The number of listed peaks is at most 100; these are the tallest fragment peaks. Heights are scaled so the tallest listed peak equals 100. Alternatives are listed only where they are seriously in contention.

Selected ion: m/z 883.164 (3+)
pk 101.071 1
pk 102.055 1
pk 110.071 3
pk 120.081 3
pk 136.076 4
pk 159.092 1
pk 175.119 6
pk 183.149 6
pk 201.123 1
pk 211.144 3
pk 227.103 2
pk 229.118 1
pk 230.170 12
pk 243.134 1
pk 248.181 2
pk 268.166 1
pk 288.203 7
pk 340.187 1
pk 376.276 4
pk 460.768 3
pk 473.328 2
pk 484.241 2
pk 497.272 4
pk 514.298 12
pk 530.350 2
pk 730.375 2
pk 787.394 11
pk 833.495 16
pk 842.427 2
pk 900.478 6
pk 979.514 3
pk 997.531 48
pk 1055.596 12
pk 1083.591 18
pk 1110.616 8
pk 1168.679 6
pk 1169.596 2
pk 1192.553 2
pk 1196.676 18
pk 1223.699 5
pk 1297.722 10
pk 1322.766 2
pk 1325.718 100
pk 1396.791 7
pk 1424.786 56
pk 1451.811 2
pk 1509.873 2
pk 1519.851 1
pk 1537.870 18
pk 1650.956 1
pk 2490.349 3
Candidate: [+229.1629]-MK[+229.1629]DSYIEVLLPLGSEPELR (prob. 0.99)
Modifications: a TMT 6/10/11-plex tag on the N-terminus and a TMT 6/10/11-plex tag on K2; Formula: C114[13C]8H201N25[15N]2O35S; Theoretical neutral mass: 2646.4708 Da; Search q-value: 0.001; Protein match: Acyl-coenzyme A thioesterase 9, mitochondrial (ACOT9, Q9Y305); Protein positions: 83-101; Taxon: Homo sapiens; Measured neutral mass: 2646.470 Da
Assignments: imm(E) (102.055), imm(Y) (136.076), y1 (175.119), internal LP-CO (183.149), internal EV-CO (201.123), internal LP (211.144), internal EP (227.103), internal EV (229.118), cleaved tag (230.170), internal IE (243.134), internal PLG (268.166), y2 (288.203), internal PEL (340.187), b4++ (460.768), internal PLGSE (484.241), y4-NH3 (497.272), y4 (514.298), y6 (730.375), y7 (787.394), b3 (833.495), y8 (900.478), y9-H2O (979.514), y9 (997.531), a5 (1055.596), b5 (1083.591), y10 (1110.616), a6 (1168.679), b6 (1196.676), y11 (1223.699), a7 (1297.722), y12 (1322.766), b7 (1325.718), a8 (1396.791), b8 (1424.786), y13 (1451.811), a9 (1509.873), b9-H2O (1519.851), b9 (1537.870), b10 (1650.956)

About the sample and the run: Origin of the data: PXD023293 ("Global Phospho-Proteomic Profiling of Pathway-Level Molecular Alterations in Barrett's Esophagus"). The material is from Homo sapiens. Recorded for this sample: material: esophageal biopsy; multiplexed: Barrett's esophagus, paired adjacent normal and non-Barrett's control biopsies. The peptides come from proteins digested with trypsin. Tandem mass spectra were obtained on Q Exactive HF-X. The peak lists were processed by MaxQuant, which moves fragments of known charge to their 1+ m/z.